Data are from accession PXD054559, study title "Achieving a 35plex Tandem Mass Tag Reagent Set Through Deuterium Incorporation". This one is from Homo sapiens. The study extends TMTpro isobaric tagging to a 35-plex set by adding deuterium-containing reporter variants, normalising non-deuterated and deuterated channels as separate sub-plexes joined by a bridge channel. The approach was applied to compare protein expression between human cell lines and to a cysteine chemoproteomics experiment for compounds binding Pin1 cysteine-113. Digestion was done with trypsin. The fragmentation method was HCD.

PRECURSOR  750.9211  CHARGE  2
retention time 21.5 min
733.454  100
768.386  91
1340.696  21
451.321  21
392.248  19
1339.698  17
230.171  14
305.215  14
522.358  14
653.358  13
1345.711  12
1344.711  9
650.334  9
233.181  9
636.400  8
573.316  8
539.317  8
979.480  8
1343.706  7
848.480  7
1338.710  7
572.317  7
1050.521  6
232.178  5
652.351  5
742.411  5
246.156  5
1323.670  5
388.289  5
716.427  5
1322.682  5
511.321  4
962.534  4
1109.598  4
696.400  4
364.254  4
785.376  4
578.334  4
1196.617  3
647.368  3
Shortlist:
  (tmtpro)-SFNDPNAK(tmtpro): high
Modified residues: a TMTpro tag on the N-terminus and a TMTpro tag on K8
Formula: C54[13C]14H107N13[15N]4O20
Calculated monoisotopic mass: 1499.8229 Da
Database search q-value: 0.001
Protein match: Zinc finger RNA-binding protein (ZFR, Q96KR1)
Position in protein: 590-597
Specificity: one end was not made by the enzyme
Stretches of unproven order: none
Annotation:
y(4): 733.454
b(4): 768.386
y(1): 451.321
b(1): 392.248
cleaved tag: 305.215
y(2): 522.358
b(3): 653.358
y(3): 636.400
b(2): 539.317
b(6): 979.480
y(5): 848.480
b(7): 1050.521
precursor-NH3(2+): 742.411
y(4)-NH3: 716.427
a(2): 511.321
y(6): 962.534
y(7): 1109.598
a(1): 364.254